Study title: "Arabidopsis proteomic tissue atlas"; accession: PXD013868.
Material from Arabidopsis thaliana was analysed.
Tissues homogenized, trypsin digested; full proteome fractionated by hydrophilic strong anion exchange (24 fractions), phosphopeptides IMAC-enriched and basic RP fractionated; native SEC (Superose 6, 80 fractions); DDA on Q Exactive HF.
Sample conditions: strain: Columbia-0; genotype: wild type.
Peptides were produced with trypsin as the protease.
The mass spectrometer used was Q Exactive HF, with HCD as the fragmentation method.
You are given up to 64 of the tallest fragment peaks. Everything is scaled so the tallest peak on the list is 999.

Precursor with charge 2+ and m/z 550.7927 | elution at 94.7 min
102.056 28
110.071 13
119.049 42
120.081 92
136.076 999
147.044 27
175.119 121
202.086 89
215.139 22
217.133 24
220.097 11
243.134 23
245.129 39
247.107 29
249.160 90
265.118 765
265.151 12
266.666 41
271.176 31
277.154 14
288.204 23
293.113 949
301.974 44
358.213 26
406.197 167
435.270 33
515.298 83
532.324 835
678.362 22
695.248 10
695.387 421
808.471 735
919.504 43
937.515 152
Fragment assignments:
175.119 → y1
288.204 → y2
435.270 → y3
532.324 → y4
266.666 → y4²⁺
695.387 → y5
808.471 → y6
937.515 → y7
293.113 → b2
406.197 → b3
271.176 → y2-NH3
515.298 → y4-NH3
678.362 → y5-NH3
919.504 → y7-H2O
265.118 → a2
215.139 → internal EL-CO
217.133 → internal PF-CO
243.134 → internal EL
245.129 → internal PF
249.160 → internal LY-CO
277.154 → internal LY
358.213 → internal PFL
102.056 → immonium E
120.081 → immonium F
136.076 → immonium Y
First choice: YELYPFLR, probability 0.80 / YELYPFIR, probability 0.20
Leucine and isoleucine cannot be told apart here.
Precursor neutral mass: 1099.571 Da